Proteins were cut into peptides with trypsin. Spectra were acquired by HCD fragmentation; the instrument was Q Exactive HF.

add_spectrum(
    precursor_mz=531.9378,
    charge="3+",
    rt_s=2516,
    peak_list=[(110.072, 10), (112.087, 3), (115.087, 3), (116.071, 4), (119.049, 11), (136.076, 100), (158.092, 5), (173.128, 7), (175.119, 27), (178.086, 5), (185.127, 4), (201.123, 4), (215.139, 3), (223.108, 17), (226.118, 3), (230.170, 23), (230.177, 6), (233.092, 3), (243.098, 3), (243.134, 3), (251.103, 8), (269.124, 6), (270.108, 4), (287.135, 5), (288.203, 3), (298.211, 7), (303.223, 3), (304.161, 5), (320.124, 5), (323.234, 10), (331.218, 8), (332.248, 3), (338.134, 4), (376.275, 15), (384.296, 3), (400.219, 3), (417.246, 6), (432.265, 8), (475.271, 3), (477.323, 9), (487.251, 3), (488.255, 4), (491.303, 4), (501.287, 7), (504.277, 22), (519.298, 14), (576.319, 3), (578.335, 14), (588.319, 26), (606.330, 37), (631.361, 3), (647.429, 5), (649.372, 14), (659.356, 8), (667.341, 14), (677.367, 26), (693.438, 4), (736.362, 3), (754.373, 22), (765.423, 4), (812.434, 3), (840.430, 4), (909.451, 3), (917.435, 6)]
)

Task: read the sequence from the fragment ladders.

Given a precursor m/z of 531.9378 and a charge of 3+, the neutral mass equals 1592.792 Da.

y series, C-terminal end first, starting from the mass of water plus a proton (19.018):
y1 175.119: +156.101 = R
y2 304.161: +129.042 = E
y3 417.246: +113.085 = L/I
y4 504.277: +87.031 = S
y5 667.341: +163.064 = Y
y6 754.373: +87.032 = S
y7 917.435: +163.062 = Y
End of the y ladder to MH+: 676.36 = a gap of unknown composition

From a start of one proton (1.007), the b ions read from the N-terminal end:
b1 331.218: +330.211 = T with the terminal +229.16
b2 432.265: +101.047 = T
b3 519.298: +87.033 = S
b4 606.330: +87.032 = S
b5 677.367: +71.037 = A
b6 840.430: +163.063 = Y

Peptide match (+229.16)-TTSSAYSYSLER; calc. mass 1592.789 Da. Caveat: nothing in these steps tells L from I.

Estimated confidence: 99%
Assignments: 112.09 R-17 immonium, 136.08 Y immonium, 158.09 y1-17, 173.13 SL-28 internal, 175.12 y1, 201.12 SL internal, 215.14 LE-28 internal, 223.11 YS-28 internal, 230.17 tag ion, 233.09 YS-18 internal, 243.13 LE internal, 251.10 YS internal, 287.14 y2-17, 303.22 a1, 304.16 y2, 320.12 SYS-18 internal, 331.22 b1, 338.13 SYS internal, 400.22 y3-17, 417.25 y3, 432.27 b2, 487.25 y4-17, 491.30 a3, 501.29 b3-18, 504.28 y4, 519.30 b3, 578.34 a4, 588.32 b4-18, 606.33 b4, 649.37 a5, 659.36 b5-18, 667.34 y5, 677.37 b5, 736.36 y6-18, 754.37 y6, 812.43 a6, 840.43 b6, 909.45 b7-18, 917.44 y7